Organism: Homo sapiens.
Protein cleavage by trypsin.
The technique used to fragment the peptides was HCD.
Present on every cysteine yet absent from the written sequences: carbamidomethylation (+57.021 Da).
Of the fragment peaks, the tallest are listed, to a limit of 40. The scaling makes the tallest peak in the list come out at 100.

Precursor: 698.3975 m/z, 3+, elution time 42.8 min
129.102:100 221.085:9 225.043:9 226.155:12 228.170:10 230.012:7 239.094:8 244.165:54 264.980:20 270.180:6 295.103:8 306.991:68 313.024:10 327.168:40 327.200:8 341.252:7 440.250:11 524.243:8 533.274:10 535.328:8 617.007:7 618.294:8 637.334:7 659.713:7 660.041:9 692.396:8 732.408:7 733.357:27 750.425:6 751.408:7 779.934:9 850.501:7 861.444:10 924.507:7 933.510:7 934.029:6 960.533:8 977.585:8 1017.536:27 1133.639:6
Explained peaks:
244.165 → y2 +PK
533.274 → y5 +MGT
733.357 → y7 +AE
861.444 → y8 +K
960.533 → y9 +V
1017.536 → y10 +G
779.934 → y15++
933.510 → y18++ +LGH
228.170 → b2 +VK
341.252 → b3 +L
535.328 → b5 +GH
751.408 → b7 +TD
977.585 → b9 +IL
129.102 → y1-H2O
226.155 → y2-H2O
327.200 → y3-H2O
924.507 → y18-H2O++
692.396 → p-H2O+++
270.180 → internal LVG
Proposed sequence: VKLGHTDILVGVKAEMGTPK
Assignment confidence: near certain, 99%
Modified residues: none
Theoretical neutral mass: 2092.1714 Da
Share of listed intensity explained: 55%
Protein's organism: Homo sapiens
Neutral mass: 2092.171 Da
Order not fixed by the main ion series: V1-K2, G4-H5, T6-D7, A14-E15, M16-T18, P19-K20